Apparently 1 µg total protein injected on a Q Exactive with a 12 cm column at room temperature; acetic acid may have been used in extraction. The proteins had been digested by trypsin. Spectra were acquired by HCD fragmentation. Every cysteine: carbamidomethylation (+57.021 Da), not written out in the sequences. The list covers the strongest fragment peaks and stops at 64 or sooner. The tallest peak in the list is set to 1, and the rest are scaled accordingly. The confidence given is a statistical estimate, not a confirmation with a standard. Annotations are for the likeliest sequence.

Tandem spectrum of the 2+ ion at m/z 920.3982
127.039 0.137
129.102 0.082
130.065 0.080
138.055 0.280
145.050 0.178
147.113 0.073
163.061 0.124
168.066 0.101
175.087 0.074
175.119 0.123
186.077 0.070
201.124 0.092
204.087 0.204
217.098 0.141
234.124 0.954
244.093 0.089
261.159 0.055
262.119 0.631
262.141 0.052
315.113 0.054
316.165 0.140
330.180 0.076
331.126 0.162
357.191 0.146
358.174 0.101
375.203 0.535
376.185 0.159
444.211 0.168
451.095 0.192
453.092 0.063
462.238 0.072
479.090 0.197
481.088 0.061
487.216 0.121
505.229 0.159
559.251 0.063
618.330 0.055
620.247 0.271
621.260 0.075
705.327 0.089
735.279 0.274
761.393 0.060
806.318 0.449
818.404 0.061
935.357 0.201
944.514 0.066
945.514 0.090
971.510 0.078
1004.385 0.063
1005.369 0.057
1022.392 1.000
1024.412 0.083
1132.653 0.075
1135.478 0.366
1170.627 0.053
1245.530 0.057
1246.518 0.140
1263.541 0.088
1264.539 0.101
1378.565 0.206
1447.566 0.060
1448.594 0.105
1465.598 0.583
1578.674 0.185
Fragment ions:
ion	m/z
y(1) +K	147.113
y(2) +D	262.141
y(3) +N	376.185
y(4) +E	505.229
y(5) +D	620.247
y(6) +D	735.279
y(7) +A	806.318
y(8) +E	935.357
y(9) +S	1022.392
y(10) +I	1135.478
y(11) +Q	1263.541
y(12) +D	1378.565
y(13) +S	1465.598
b(2) +NF	262.119
b(3) +L	375.203
b(4) +S	462.238
b(6) +DQ	705.327
b(7) +I	818.404
b(14)	1578.674
y(1)-H2O	129.102
y(4)-H2O	487.216
y(9)-H2O	1004.385
y(9)-NH3	1005.369
y(11)-H2O	1245.530
y(11)-NH3	1246.518
b(3)-H2O	357.191
b(3)-NH3	358.174
b(5)-H2O	559.251
a(2)	234.124
LS internal	201.124
DQ internal	244.093
FL internal	261.159
SDQ internal	331.126
LSDQ internal	444.211
y(11) isotope	1264.539
Proposed sequence: NFLSDQISEADDENDK (confidence 0.99)
Calculated monoisotopic mass: 1838.7806 Da | Mass error: +0.7 ppm | Backbone bonds with an ion: 14 of 15 | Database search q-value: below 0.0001